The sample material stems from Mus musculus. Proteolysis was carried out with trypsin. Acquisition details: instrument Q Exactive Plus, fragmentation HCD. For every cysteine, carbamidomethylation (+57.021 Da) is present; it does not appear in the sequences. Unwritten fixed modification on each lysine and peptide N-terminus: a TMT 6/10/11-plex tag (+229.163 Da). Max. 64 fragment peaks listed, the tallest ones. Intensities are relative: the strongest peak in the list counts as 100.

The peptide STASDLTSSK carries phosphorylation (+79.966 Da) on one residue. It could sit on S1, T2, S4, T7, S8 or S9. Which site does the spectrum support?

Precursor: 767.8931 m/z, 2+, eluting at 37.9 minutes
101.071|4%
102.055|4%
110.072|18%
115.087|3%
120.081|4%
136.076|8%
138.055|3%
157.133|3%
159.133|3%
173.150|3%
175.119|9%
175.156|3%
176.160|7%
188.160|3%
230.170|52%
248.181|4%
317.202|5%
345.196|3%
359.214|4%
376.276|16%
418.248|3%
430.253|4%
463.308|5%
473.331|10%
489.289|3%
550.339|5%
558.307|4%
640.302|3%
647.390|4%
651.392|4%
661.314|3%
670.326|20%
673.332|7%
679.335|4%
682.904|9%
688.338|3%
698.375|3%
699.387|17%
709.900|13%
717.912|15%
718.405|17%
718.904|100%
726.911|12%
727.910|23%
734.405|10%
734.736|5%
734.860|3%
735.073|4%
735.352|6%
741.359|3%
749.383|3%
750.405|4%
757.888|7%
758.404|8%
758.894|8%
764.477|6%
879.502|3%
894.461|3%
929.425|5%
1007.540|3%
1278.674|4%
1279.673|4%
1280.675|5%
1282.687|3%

The modification lies on S4, hence STAS(+79.97)DLTSSK. On the basis of b2 at 418.248 and b3 at 489.289, the site that fits is S4, not T2. The signal assigned to b1 at 317.202, b2 at 418.248 and b3 at 489.289 is compatible with S4 and not with S1. Looking at y4 at 651.392, y5 at 764.477 and y6 at 879.502, the match is with S4, not with T7.

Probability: 99%
Matched peaks: y1 = 376.276, y2 = 463.308, y3 = 550.339, y4 = 651.392, y5 = 764.477, y6 = 879.502, b1 = 317.202, b2 = 418.248, b3 = 489.289, b4-H3PO4 = 558.307, b5-H3PO4 = 673.332, precursor-H3PO4 2+ = 718.904, precursor-H2O 2+ = 758.894, cleaved tag = 230.170